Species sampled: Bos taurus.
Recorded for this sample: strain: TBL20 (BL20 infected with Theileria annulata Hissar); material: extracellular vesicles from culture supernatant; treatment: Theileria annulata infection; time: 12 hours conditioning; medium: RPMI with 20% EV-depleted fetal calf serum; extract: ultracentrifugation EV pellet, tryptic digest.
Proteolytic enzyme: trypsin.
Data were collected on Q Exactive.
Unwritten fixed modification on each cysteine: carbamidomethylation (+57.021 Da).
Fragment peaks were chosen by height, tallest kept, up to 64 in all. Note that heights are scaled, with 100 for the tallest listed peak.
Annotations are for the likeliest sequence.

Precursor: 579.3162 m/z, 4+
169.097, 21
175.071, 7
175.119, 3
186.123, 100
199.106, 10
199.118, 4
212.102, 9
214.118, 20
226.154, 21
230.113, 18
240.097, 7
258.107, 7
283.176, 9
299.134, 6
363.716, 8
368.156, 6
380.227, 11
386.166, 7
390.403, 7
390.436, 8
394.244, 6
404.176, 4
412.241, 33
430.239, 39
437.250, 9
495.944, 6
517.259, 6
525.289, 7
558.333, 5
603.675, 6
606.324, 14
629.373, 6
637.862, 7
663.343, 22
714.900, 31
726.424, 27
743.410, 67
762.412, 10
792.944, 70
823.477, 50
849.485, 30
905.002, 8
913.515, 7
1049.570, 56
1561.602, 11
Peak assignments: 175.119 = y1 +R | 430.239 = y4 +PAS | 558.333 = y5 +K | 629.373 = y6 +A | 726.424 = y7 +P | 363.716 = y7^2+ | 823.477 = y8 +P | 412.241 = y8^2+ | 1049.570 = y10 +PE | 525.289 = y10^2+ | 637.862 = y12^2+ +PK | 714.900 = y14^2+ +PG | 743.410 = y15^2+ +G | 495.944 = y15^3+ | 792.944 = y16^2+ +V | 849.485 = y17^2+ +I | 913.515 = y18^2+ +Q | 214.118 = b2 +NV | 905.002 = y18-NH3^2+ | 186.123 = a2 | 169.097 = PA internal | 175.071 = SS internal | 212.102 = GPG internal | 226.154 = PK internal | 230.113 = TQ internal | 283.176 = GPK internal | 380.227 = PGPK internal | 394.244 = PPAK internal | 404.176 = SSTQ internal | 606.324 = PGPKPE internal
Proposed sequence: NVSSTQIVGPGPKPEPPAKPASR (99%)
Intensity explained: 85%
Cleavages seen: 14 of 22
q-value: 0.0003
Source protein: IST1 homolog (IST1, Q3ZBV1)
Residues: 291-313
Taxon: Bos taurus
Observed mass: 2313.236 Da
Order taken from the database: N1-V2, S3-T5, P10-G11, P12-K13, P14-E15, P20-S22